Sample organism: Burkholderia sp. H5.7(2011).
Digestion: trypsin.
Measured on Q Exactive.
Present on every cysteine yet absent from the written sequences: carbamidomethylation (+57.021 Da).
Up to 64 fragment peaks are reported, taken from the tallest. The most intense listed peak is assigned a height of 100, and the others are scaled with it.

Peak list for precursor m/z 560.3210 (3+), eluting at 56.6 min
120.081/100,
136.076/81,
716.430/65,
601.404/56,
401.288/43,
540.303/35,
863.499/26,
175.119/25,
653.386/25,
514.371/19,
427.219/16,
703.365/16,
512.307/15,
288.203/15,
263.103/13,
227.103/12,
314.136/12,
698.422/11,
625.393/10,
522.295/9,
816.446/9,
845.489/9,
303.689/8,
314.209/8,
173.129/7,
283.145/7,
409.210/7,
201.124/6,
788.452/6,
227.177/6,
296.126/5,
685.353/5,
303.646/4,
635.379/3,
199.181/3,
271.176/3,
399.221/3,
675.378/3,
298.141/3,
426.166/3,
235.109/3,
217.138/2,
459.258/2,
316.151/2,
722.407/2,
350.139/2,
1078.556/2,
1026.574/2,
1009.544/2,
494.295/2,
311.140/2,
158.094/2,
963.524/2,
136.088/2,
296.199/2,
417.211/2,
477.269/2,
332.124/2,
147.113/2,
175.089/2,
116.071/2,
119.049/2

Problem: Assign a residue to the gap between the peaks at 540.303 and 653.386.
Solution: Taking the difference yields 113.083, in agreement with leucine or isoleucine (L/I), residue mass 113.084.

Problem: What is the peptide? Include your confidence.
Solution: IPESLLYFDSLLLR
How sure: high

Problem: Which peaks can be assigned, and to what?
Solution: 120.081 immonium F | 136.076 immonium Y | 158.094 y1-NH3 | 173.129 int SL-CO | 175.119 y1 | 199.181 int LL-CO | 201.124 int SL | 227.103 int PE | 227.177 int LL | 235.109 int FD-CO | 263.103 int FD | 271.176 y2-NH3 | 283.145 int YF-CO | 288.203 y2 | 296.126 int PES-H2O | 296.199 int SLL-H2O | 298.141 int DSL-H2O | 311.140 int YF | 314.136 int PES | 314.209 int SLL | 316.151 int DSL | 399.221 a4 | 401.288 y3 | 409.210 b4-H2O | 426.166 int YFD | 427.219 b4 | 477.269 int SLLY | 512.307 a5 | 514.371 y4 | 522.295 b5-H2O | 540.303 b5 | 601.404 y5 | 625.393 a6 | 635.379 b6-H2O | 653.386 b6 | 698.422 y6-H2O | 703.365 int PESLLY | 716.430 y6 | 788.452 a7 | 816.446 b7 | 845.489 y7-H2O | 863.499 y7 | 963.524 b8 | 1009.544 y8-NH3 | 1078.556 b9

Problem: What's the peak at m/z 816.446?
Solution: For m/z 816.446, the assignment is b7: the first 7 residues (IPESLLY), charge 1+.

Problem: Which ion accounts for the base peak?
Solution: At m/z 120.081 the ion is immonium F, which denotes the immonium ion of phenylalanine.

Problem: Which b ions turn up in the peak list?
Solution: b4, b5, b6, b7, b8 and b9.